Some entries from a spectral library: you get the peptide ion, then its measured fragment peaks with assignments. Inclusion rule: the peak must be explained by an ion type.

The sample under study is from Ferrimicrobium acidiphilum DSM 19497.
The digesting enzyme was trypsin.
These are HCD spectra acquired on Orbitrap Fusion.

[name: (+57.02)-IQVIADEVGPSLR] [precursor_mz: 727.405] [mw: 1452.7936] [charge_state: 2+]
#,Product m/z,height,ion
1,143.118,35,a1
2,254.151,6,int VGP
3,271.177,4,a2
4,299.172,52,b2
5,398.241,40,b3
6,472.288,6,y4
7,511.326,12,b4
8,529.310,19,y5
9,582.363,4,b5
10,628.376,6,y6
11,633.345,4,y12-H2O(2+)
12,718.886,3,parent-NH3(2+)
13,757.422,13,y7
14,826.439,4,b7
15,872.451,22,y8
16,943.487,53,y9
17,1056.571,76,y10
18,1155.638,100,y11
19,1283.701,15,y12
Confidence: 0.85

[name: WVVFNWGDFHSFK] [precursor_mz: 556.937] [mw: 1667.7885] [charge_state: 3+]
#,Product m/z,height,ion
1,147.113,15,y1
2,159.092,82,immonium W
3,258.160,93,a2
4,262.119,13,int FN
5,286.156,44,b2
6,361.185,23,int VFN
7,381.212,28,y3
8,569.264,22,y9(2+)
9,629.310,17,b5-NH3
10,634.283,13,y10-NH3(2+)
11,634.782,19,y10-NH3(2+) 13C
12,642.798,54,y10(2+)
13,665.342,29,y5
14,692.328,41,y11(2+)
15,837.392,100,y7
16,1023.471,65,y8
17,1137.513,62,y9
18,1284.577,21,y10
Confidence: 0.99